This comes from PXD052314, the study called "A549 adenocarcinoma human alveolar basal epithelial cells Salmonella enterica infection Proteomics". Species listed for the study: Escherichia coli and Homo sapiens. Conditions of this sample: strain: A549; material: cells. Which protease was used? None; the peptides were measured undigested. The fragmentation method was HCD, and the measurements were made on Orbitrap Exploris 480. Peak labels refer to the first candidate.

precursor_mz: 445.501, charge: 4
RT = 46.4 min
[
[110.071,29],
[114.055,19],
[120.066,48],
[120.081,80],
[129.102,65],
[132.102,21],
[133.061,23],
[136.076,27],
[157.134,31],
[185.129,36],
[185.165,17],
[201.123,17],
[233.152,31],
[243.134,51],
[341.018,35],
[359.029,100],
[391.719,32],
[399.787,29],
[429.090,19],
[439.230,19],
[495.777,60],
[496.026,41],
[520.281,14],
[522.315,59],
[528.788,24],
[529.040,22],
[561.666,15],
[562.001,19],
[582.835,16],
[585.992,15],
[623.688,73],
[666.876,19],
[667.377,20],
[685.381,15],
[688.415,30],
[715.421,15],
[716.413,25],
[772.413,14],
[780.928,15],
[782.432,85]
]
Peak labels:
y1	120.066
immonium F	120.081
y2-H2O	201.123
b11 2+	666.876
b11 2+ iso1	667.377
b12 2+	716.413
b13-NH3 2+	772.413
b13 2+	780.928
Assignment: RLSQKFPKAEFVEVT
Certainty: 90%
PTMs: none; Backbone bonds with an ion: 4 of 14; Protein match: Albumin (ALB, P02769); Position in protein: 241-255; Precursor neutral mass: 1777.975 Da